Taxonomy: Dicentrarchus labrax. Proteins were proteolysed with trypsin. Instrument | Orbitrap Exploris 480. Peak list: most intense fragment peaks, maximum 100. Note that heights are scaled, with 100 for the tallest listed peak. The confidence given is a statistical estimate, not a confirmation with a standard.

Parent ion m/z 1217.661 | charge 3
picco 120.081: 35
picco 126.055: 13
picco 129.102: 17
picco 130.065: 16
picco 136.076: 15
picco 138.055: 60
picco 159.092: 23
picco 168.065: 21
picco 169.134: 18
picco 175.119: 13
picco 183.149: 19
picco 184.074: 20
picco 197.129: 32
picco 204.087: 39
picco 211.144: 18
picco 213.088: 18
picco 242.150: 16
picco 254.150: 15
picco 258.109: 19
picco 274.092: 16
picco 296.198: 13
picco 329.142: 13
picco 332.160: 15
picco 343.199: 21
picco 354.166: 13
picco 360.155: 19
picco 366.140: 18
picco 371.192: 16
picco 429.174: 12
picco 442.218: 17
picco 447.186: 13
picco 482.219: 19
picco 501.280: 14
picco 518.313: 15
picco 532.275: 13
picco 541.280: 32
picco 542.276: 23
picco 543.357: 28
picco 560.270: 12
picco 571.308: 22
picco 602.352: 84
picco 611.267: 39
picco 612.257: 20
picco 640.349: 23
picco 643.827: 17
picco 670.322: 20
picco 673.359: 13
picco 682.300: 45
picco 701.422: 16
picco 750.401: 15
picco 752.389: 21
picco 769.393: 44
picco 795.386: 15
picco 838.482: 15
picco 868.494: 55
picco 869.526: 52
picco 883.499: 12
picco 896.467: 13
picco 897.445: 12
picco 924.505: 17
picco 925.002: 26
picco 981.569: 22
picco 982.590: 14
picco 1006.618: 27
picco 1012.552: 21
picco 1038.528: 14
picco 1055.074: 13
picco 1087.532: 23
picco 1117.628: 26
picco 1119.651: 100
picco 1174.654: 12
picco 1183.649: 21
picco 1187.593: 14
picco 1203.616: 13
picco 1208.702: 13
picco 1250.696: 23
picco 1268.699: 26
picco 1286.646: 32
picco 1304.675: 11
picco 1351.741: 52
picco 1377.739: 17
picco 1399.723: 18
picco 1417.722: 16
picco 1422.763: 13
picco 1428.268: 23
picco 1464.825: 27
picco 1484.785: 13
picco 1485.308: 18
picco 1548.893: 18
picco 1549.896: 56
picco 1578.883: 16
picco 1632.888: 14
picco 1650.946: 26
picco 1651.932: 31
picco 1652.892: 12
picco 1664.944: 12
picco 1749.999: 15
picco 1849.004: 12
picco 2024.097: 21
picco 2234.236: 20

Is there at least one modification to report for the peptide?
The answer is no.

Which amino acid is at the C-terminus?
Lysine (K)

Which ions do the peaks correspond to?
y6 at 602.352 | y7 +V at 701.422 | y8 +H at 838.482 | y11 +PAL at 1119.651 | y12 +M at 1250.696 | y13 +T at 1351.741 | y14 +I at 1464.825 | y16 +SL at 1664.944 | y19 +PDF at 2024.097 | y19^2+ at 1012.552 | y21 +PL at 2234.236 | y21^2+ at 1117.628 | b2 +VP at 197.129 | b3 +V at 296.198 | b5 +MN at 541.280 | b6 +V at 640.349 | b7 +E at 769.393 | b11 at 1203.616 | b12 +T at 1304.675 | b31^2+ at 1652.892 | y1-H2O at 129.102 | b10-H2O at 1038.528 | b12-H2O at 1286.646 | b13-H2O at 1399.723 | a2 at 169.134 | PDF internal at 360.155 | PDFS internal at 447.186 | PALHV internal at 518.313 | PDFSL internal at 560.270 | PVMNVE internal at 670.322 | PDFSLI internal at 673.359 | immonium F at 120.081

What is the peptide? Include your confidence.
VPVMNVEVSTFTIPLPDFSLITMPALHVPSALSK
Match confidence: 99%
Other contenders: none close

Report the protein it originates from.
Vitellogenin domain-containing protein (pum2, A0A8C4GTF6), residues 2693 to 2726.

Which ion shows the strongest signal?
Assignment for m/z 1119.651: y11, i.e. the last 11 residues (PALHVPSALSK), charge 1+.

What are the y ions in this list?
y6, y7, y8, y11, y12, y13, y14, y16, y19 and y21.